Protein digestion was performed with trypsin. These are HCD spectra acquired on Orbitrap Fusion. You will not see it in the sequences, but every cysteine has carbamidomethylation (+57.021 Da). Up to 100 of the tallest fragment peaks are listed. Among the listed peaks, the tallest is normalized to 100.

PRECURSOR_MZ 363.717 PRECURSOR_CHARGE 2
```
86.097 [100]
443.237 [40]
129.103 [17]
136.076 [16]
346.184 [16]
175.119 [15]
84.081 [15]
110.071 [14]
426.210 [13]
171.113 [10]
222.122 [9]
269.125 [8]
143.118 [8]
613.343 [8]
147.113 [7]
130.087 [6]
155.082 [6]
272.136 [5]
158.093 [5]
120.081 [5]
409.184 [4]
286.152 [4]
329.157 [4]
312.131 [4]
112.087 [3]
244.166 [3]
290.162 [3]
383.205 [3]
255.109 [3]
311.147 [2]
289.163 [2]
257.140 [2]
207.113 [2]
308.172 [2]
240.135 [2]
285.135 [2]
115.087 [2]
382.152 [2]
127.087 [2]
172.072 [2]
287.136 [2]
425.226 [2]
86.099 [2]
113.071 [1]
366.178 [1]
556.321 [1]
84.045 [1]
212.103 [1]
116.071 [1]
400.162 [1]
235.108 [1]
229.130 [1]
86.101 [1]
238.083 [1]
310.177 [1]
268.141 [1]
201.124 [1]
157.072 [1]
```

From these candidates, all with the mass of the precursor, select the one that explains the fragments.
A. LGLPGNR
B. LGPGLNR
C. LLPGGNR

Pick A, LGLPGNR. Matched b and y ions: 8 for A, 5 for B and 4 for C.

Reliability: 99%
Marked peaks: y1+ at 175.119; y2+ at 289.163; y3+ at 346.184; y4+ at 443.237; y4++ at 222.122; y5+ at 556.321; y6+ at 613.343; b2+ at 171.113; y1-NH3+ at 158.093; y2-NH3+ at 272.136; y3-NH3+ at 329.157; y4-H2O+ at 425.226; y4-NH3+ at 426.210; a2+ at 143.118; internal PG-CO at 127.087; internal PG at 155.082; internal GN at 172.072; internal PGN at 269.125; imm. L/I at 86.097; imm. R-NH3 at 112.087